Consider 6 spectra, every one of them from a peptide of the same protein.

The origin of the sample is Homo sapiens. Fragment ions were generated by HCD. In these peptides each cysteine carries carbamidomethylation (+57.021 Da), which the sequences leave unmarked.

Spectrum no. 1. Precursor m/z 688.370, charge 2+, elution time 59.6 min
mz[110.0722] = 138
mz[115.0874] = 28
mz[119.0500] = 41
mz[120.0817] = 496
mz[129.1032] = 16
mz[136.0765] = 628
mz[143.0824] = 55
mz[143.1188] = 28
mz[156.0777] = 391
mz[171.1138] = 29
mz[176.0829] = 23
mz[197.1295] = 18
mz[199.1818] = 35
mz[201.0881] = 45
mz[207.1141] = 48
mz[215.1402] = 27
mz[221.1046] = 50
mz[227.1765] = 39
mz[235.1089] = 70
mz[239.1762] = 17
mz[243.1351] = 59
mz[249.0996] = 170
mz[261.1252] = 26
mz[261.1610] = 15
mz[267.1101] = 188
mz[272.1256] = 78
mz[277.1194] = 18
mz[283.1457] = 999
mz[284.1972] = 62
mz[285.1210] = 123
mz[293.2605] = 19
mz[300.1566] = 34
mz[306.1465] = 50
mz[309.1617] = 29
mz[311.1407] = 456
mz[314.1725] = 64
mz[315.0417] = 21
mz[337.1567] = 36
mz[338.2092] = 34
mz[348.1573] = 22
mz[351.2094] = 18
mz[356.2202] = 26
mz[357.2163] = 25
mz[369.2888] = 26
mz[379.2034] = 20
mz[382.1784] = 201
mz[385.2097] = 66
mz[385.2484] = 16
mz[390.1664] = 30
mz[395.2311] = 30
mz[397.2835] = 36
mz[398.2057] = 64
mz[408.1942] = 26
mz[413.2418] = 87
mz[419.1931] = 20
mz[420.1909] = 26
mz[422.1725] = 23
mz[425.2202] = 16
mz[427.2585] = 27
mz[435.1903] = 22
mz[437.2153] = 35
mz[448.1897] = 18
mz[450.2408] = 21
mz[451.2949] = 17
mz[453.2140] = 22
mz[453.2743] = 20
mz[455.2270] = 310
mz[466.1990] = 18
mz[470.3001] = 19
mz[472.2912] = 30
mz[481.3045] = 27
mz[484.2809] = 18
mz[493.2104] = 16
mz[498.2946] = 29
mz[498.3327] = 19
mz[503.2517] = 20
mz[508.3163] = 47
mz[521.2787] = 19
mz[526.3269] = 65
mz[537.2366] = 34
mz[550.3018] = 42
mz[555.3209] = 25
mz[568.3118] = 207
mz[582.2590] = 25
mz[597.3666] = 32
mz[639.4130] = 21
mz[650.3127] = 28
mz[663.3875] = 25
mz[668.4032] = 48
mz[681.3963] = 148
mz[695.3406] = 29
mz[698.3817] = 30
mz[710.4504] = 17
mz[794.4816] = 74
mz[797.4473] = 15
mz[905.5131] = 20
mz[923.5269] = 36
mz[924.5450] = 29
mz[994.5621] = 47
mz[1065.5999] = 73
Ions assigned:
mz,ion
156.08,y1
285.12,y2
398.21,y3
455.23,y4
568.31,y5
681.40,y6
794.48,y7
923.53,y8
994.56,y9
1065.60,y10
311.14,b2
382.18,b3
453.21,b4
582.26,b5
695.34,b6
267.11,y2-H2O
437.22,y4-H2O
550.30,y5-H2O
663.39,y6-H2O
905.51,y8-H2O
283.15,a2
425.22,a4
115.09,int(AA-CO)
143.08,int(AA)
143.12,int(LG-CO)
171.11,int(LG)
199.18,int(II-CO)
201.09,int(AE)
207.11,int(YA-CO)
215.14,int(EI-CO)
227.18,int(II)
235.11,int(YA)
243.14,int(EI)
272.13,int(AAE)
284.20,int(ILG)
300.16,int(GLE)
306.15,int(YAA)
314.17,int(AEI)
338.21,int(EII-H2O)
356.22,int(EII)
385.21,int(AAEI)
397.28,int(IILG)
413.24,int(LGLE)
427.26,int(AEII)
435.19,int(YAAE)
110.07,Imm-H
120.08,Imm-F
136.08,Imm-Y
Proposed peptide: FYAAEIILGLEH - 99%

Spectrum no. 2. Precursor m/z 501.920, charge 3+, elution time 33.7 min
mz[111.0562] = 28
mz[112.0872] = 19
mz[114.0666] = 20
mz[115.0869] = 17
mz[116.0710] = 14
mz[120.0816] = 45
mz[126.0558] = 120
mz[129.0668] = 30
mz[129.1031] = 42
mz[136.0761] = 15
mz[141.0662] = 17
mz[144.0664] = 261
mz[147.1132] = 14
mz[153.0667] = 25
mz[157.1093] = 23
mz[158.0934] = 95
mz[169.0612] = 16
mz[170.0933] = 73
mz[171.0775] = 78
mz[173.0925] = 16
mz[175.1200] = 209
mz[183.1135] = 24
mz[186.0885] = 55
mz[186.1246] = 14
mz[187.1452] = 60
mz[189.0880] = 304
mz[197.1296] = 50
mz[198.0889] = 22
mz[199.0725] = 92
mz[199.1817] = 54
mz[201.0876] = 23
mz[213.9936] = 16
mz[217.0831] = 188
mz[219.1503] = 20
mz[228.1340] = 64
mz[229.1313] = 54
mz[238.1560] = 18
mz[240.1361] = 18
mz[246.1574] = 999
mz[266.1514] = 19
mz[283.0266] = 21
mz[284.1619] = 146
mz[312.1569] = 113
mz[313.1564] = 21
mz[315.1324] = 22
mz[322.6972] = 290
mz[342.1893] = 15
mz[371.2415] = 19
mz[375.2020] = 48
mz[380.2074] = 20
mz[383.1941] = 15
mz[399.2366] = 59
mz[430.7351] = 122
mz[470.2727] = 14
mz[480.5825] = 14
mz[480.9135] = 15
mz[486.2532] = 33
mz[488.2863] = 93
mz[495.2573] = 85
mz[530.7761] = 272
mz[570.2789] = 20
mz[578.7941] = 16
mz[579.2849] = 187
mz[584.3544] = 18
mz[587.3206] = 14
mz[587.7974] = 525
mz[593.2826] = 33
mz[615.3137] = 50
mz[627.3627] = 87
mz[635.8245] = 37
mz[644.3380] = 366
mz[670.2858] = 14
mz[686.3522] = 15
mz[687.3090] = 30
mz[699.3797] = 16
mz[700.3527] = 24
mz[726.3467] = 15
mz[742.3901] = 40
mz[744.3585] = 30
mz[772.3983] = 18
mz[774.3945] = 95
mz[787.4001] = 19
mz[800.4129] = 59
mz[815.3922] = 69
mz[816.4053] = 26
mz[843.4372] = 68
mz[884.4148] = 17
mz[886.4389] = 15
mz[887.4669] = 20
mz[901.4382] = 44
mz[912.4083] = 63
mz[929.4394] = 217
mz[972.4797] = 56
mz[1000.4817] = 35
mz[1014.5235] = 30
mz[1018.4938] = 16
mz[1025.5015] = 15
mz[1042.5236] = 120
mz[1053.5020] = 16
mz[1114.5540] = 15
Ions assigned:
mz,ion
175.12,y1
246.16,y2
375.20,y3
488.29,y4
322.70,y5 2+
380.21,y6 2+
430.74,y7 2+
495.26,y8 2+
530.78,y9 2+
587.80,y10 2+
644.34,y11 2+
217.08,b2
157.11,y1-H2O
158.09,y1-NH3
229.13,y2-NH3
470.27,y4-H2O
627.36,y5-NH3
742.39,y6-NH3
843.44,y7-NH3
972.48,y8-NH3
486.25,y8-H2O 2+
578.79,y10-H2O 2+
579.28,y10-NH3 2+
635.82,y11-NH3 2+
686.35,y12-NH3 2+
199.07,b2-H2O
312.16,b3-H2O
189.09,a2
173.09,int(AE-CO)
186.09,int(NA)
201.09,int(AE)
228.13,int(IN)
315.13,int(NAE)
399.24,int(RLE)
112.09,Imm-R-NH3
Proposed peptide: DTINAETDRLEAR - 99%

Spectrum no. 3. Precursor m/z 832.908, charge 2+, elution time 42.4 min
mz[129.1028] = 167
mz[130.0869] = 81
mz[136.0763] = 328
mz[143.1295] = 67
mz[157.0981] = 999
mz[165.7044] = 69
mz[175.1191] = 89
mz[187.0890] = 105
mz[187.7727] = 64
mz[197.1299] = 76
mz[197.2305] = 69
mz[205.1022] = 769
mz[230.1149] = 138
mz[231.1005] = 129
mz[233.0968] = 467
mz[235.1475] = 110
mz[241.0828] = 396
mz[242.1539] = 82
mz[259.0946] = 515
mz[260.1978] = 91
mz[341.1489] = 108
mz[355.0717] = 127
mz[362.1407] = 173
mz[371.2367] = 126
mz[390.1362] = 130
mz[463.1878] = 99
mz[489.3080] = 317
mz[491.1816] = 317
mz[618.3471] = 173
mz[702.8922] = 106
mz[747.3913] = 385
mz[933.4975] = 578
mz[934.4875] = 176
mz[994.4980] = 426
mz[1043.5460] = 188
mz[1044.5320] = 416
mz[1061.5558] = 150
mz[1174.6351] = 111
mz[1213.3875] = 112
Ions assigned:
mz,ion
260.20,y2
489.31,y4
618.35,y5
747.39,y6
933.50,y8
1061.56,y9
1174.64,y10
233.10,b2
362.14,b3
491.18,b4
129.10,y1-H2O
130.09,y1-NH3
371.24,y3-NH3
1043.55,y9-H2O
1044.53,y9-NH3
205.10,a2
463.19,a4
230.11,int(TQ)
231.10,int(ET)
241.08,int(EE-H2O)
259.09,int(EE)
390.14,int(MEE)
Proposed peptide: TMEEIQSVEETQIK - 99%

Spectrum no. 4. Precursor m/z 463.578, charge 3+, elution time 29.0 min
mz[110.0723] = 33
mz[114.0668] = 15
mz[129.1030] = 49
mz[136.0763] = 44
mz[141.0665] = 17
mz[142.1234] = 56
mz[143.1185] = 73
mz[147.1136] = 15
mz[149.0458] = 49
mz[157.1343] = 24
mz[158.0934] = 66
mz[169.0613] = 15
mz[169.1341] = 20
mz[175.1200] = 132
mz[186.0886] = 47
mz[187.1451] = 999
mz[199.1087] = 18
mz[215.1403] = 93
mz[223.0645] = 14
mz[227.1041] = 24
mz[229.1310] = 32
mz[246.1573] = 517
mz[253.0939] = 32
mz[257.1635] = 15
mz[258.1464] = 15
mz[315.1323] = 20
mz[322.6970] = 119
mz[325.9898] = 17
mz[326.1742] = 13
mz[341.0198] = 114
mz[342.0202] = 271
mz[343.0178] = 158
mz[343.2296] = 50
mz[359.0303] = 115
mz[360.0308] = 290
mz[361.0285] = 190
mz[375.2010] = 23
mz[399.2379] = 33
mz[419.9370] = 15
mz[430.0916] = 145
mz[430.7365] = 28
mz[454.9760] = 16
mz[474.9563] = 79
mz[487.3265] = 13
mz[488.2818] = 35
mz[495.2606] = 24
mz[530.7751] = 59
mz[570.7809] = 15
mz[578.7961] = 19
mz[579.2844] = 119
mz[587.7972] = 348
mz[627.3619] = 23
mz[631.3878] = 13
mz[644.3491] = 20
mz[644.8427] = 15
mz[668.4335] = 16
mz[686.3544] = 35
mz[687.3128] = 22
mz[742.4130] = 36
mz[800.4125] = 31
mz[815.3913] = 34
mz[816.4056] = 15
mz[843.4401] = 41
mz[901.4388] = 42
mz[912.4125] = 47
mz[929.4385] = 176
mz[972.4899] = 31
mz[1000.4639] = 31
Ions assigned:
mz,ion
175.12,y1
246.16,y2
375.20,y3
488.28,y4
322.70,y5 2+
430.74,y7 2+
495.26,y8 2+
530.78,y9 2+
587.80,y10 2+
215.14,b2
901.44,b8
158.09,y1-NH3
229.13,y2-NH3
627.36,y5-NH3
843.44,y7-NH3
578.80,y10-H2O 2+
579.28,y10-NH3 2+
187.15,a2
186.09,int(NA)
315.13,int(NAE)
399.24,int(RLE)
Proposed peptide: TINAETDRLEAR - 99%

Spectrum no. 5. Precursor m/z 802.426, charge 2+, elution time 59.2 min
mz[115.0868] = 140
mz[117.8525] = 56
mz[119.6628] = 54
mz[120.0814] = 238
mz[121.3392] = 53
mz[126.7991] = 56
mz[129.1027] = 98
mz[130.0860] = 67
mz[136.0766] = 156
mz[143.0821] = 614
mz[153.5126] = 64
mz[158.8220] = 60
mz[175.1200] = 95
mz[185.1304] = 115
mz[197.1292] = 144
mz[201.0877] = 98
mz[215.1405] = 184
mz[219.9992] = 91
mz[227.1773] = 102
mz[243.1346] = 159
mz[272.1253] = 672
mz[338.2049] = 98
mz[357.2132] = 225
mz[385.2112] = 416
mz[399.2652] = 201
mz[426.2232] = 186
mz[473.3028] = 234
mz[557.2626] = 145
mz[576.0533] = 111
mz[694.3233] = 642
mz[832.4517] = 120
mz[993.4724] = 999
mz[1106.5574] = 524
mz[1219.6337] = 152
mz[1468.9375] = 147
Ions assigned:
mz,ion
175.12,y1
426.22,y3
557.26,y4
694.32,y5
993.47,y8
1106.56,y9
1219.63,y10
143.08,b2
272.13,b3
385.21,b4
115.09,a2
357.21,a4
201.09,int(AE)
215.14,int(EI-CO)
227.18,int(II)
243.13,int(EI)
Proposed peptide: AAEIILGLEHMHNR - 99%

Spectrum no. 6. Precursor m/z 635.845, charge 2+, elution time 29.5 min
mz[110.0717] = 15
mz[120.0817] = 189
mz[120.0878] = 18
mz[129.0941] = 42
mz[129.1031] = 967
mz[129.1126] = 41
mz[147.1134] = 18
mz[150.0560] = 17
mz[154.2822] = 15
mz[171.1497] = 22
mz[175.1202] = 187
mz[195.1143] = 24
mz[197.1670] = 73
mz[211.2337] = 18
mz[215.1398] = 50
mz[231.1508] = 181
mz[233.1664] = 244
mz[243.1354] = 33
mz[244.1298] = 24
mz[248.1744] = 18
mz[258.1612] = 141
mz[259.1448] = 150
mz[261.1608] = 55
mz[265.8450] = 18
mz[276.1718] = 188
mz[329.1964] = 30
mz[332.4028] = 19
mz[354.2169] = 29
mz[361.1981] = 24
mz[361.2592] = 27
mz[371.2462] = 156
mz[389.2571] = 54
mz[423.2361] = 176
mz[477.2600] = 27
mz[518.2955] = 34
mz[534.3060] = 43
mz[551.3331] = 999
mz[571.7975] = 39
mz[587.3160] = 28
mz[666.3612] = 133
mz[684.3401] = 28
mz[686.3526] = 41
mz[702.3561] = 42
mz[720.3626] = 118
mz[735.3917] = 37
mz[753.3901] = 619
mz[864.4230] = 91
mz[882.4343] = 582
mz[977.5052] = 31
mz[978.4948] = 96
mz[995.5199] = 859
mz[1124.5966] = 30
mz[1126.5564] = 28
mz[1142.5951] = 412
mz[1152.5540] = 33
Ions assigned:
mz,ion
175.12,y1
423.24,y3
551.33,y4
666.36,y5
753.39,y6
882.43,y7
1142.60,y9
571.80,y9 2+
276.17,b2
389.26,b3
518.30,b4
720.36,b6
995.52,b8
534.31,y4-NH3
735.39,y6-H2O
864.42,y7-H2O
258.16,b2-H2O
259.14,b2-NH3
371.25,b3-H2O
587.32,b5-H2O
702.36,b6-H2O
977.51,b8-H2O
978.49,b8-NH3
248.17,a2
361.26,a3
215.14,int(IE-CO)
233.17,int(FI-CO)
243.14,int(IE)
244.13,int(DK)
261.16,int(FI)
120.08,Imm-F
129.11,Imm-R
Proposed peptide: KFIESDKFTR - 99%

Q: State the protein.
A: Beta-adrenergic receptor kinase 1 (GRK2, P25098).

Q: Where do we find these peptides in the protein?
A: KFIESDKFTR (164-173), FYAAEIILGLEH (296-307), AAEIILGLEHMHNR (298-311), DTINAETDRLEAR (527-539), TINAETDRLEAR (528-539), TMEEIQSVEETQIK (602-615).

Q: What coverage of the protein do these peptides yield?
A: Sequence coverage: 53/689 residues, 8%.